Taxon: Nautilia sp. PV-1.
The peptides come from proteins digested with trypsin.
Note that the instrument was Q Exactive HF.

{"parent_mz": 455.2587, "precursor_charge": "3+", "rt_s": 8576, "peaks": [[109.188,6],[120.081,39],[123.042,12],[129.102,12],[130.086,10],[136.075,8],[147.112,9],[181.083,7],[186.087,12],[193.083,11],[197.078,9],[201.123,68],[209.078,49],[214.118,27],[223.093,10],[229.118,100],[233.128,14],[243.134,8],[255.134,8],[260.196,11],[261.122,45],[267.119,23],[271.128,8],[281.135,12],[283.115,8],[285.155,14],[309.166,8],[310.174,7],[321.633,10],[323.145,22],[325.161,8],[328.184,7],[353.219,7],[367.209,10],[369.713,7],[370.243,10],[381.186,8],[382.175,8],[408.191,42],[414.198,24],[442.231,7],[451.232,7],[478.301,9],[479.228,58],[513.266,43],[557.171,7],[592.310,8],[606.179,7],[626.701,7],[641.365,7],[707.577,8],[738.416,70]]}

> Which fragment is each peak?
120.081  immonium F
129.102  y1-H2O+
130.086  y1-NH3+
136.075  immonium Y
147.112  y1+
186.087  internal NA
201.123  a2+
214.118  internal VN
229.118  b2+
233.128  internal PY-CO
260.196  y2+
261.122  internal PY
285.155  internal VNA
310.174  b3-H2O+
328.184  b3+
369.713  y6++
382.175  internal YFA
408.191  internal PYF
442.231  b4+
478.301  y4+
479.228  internal PYFA
513.266  b5+
592.310  internal PYFAI
641.365  y5+
738.416  y6+

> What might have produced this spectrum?
DLVNAIPYFAIK (confidence 99%)

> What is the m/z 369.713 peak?
m/z 369.713 represents y6++, namely the last 6 residues (PYFAIK), charge 2+.

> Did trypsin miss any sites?
No.

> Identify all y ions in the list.
y1, y2, y4, y5 and y6.